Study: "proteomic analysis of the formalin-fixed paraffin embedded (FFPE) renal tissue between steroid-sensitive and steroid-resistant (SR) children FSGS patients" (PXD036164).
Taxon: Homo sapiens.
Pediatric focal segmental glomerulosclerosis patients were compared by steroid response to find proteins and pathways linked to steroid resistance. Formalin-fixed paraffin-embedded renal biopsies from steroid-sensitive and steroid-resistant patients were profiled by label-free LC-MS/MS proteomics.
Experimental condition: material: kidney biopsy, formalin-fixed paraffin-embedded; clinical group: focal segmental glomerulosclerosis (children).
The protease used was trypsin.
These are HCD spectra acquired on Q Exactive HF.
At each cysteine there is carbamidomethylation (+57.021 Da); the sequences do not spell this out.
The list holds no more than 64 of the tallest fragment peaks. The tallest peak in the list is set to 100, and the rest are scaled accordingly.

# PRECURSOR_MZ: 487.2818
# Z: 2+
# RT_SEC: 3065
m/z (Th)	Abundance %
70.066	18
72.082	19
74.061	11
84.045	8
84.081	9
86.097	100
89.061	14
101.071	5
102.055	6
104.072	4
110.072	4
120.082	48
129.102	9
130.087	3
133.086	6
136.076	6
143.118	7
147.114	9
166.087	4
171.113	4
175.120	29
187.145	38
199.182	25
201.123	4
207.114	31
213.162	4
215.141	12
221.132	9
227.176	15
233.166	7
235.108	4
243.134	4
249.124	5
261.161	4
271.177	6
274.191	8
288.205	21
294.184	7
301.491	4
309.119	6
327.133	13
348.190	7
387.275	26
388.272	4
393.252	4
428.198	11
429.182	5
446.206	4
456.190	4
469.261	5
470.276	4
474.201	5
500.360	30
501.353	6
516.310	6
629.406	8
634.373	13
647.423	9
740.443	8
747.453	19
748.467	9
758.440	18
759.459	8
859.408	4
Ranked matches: {"(pyro)-QNTFLVLR": 0.99}
Mods: cyclisation to pyroglutamate on the N-terminus | Elemental formula: C45H72N12O12 | Calculated monoisotopic mass: 972.5393 Da | Intensity explained: 50% | Protein's organism: Homo sapiens | Stretches of unproven order: Q1-N2
Annotated peaks:
175.120 y1
288.205 y2
387.275 y3
500.360 y4
647.423 y5
748.467 y6
327.133 b3
474.201 b4
271.177 y2-NH3
309.119 b3-H2O
456.190 b4-H2O
84.045 a1
446.206 a4
213.162 LV internal
221.132 TF-CO internal
233.166 FL-CO internal
249.124 TF internal
261.161 FL internal
72.082 imm(V)
74.061 imm(T)
86.097 imm(L/I)
101.071 imm(Q)
120.082 imm(F)